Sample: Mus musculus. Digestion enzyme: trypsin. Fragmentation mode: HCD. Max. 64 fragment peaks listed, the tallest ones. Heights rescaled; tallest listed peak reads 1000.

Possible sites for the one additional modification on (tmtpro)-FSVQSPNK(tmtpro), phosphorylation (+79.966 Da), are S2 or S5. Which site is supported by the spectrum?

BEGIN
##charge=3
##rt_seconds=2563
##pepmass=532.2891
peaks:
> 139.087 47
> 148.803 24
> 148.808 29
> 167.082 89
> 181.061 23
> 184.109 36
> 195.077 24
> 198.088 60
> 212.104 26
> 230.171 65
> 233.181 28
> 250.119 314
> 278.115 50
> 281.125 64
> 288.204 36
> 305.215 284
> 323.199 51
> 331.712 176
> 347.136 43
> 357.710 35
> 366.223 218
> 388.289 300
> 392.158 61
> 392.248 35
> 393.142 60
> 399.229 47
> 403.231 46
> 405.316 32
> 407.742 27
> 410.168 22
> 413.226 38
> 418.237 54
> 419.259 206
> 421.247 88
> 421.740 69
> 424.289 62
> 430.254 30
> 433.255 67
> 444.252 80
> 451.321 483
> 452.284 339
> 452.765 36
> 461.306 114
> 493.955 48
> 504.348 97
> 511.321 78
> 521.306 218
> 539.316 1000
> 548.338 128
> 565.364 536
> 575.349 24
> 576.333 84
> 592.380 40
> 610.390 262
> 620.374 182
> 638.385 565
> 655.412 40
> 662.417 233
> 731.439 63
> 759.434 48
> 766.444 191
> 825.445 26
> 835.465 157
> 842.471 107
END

It sits on S5: (tmtpro)-FSVQS(ph)PNK(tmtpro). b2 at 539.316, b3 at 638.385 and b4 at 766.444 can be matched with the modification on S5, but not with it on S2.

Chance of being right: 99%
Ions assigned: 184.109 is internal-PN-CO | 212.104 is internal-PN | 305.215 is whole tag | 323.199 is y3-NH3++ | 331.712 is y3++ | 366.223 is y4-H3PO4++ | 424.289 is a1 | 430.254 is y5-H3PO4++ | 451.321 is y1 | 452.284 is b1 | 511.321 is a2 | 521.306 is b2-H2O | 539.316 is b2 | 548.338 is y2-NH3 | 565.364 is y2 | 610.390 is a3 | 620.374 is b3-H2O | 638.385 is b3 | 662.417 is y3 | 731.439 is y4-H3PO4 | 766.444 is b4 | 835.465 is b5-H3PO4